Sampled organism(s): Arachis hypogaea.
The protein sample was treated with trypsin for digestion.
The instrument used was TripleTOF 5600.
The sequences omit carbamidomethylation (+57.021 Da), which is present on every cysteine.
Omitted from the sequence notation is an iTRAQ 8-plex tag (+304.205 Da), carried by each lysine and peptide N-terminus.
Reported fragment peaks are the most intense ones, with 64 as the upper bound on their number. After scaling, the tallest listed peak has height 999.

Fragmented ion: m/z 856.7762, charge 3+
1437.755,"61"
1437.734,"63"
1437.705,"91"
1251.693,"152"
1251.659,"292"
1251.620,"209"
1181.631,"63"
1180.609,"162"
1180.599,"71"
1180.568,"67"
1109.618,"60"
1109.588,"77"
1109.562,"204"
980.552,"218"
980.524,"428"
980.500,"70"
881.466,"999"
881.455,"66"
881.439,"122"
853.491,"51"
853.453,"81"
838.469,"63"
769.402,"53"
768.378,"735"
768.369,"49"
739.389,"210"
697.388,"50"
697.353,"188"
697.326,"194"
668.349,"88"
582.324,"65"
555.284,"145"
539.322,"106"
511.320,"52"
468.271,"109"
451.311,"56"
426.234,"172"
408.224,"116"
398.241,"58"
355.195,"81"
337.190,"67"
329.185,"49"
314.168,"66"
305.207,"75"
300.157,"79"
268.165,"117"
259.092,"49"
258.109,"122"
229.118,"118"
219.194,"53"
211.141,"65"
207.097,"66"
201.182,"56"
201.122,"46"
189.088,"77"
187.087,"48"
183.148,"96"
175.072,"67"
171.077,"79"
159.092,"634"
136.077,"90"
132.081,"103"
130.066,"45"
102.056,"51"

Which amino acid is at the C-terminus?
T (threonine).

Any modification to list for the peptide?
None.

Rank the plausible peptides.
YNDALVEAAWPLGSAIEAVSST
Posterior probability: 99%

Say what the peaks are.
| m/z | ion |
|---|---|
| 207.10 | y2+ |
| 468.27 | b1+ |
| 582.32 | b2+ |
| 697.35 | b3+ |
| 768.38 | b4+ |
| 881.47 | b5+ |
| 980.52 | b6+ |
| 1109.59 | b7+ |
| 1180.61 | b8+ |
| 1251.66 | b9+ |
| 1437.73 | b10+ |
| 102.06 | y1-H2O+ |
| 189.09 | y2-H2O+ |
| 175.07 | internal SS |
| 201.12 | internal VE-CO |
| 229.12 | internal VE |
| 268.17 | internal PLG |
| 300.16 | internal DAL |
| 314.17 | internal AIE |
| 355.20 | internal PLGS |
| 426.23 | internal PLGSA |
| 539.32 | internal PLGSAI |
| 136.08 | Y immonium |
| 159.09 | W immonium |